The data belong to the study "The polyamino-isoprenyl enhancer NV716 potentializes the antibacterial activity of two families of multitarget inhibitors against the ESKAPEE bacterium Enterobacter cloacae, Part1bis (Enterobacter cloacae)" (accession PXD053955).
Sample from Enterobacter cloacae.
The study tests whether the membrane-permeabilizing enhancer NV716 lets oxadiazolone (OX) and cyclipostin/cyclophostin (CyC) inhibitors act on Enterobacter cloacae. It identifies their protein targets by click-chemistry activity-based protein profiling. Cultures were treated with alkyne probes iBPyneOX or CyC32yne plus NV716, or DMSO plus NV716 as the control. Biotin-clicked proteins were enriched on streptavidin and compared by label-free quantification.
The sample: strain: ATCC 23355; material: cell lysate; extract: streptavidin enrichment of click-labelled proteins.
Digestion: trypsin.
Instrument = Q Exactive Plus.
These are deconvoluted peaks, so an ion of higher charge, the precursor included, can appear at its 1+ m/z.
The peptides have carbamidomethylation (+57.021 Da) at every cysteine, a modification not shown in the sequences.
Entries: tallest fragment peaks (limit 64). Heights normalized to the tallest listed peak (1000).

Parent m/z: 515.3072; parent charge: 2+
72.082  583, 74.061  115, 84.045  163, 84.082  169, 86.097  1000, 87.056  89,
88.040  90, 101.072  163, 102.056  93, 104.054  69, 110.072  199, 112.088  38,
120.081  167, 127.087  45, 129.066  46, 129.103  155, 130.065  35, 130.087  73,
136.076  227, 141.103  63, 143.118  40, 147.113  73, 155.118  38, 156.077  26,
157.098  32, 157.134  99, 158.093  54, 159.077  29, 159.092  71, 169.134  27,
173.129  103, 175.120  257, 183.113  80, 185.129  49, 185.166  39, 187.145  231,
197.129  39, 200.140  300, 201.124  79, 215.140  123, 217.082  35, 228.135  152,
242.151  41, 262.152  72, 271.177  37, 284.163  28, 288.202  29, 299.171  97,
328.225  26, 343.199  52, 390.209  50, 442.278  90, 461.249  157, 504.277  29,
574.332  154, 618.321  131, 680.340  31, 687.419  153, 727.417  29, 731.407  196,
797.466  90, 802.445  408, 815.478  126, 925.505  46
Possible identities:
1. TLQLLASGAR 99%
Elemental formula: C44H80N14O14
From protein: Glycerol-3-phosphate acyltransferase (plsB, A0ABD0BX71)
Protein positions: 695-704
Organism: Enterobacter cloacae
Peak labels: 175.120 = y1 | 390.209 = y4 | 461.249 = y5 | 574.332 = y6 | 687.419 = y7 | 815.478 = y8 | 215.140 = b2 | 343.199 = b3 | 158.093 = y1-NH3 | 797.466 = y8-H2O | 197.129 = b2-H2O | 74.061 = a1 | 187.145 = a2 | 84.045 = immonium Q-NH3 | 86.097 = immonium L/I | 101.072 = immonium Q | 112.088 = immonium R-NH3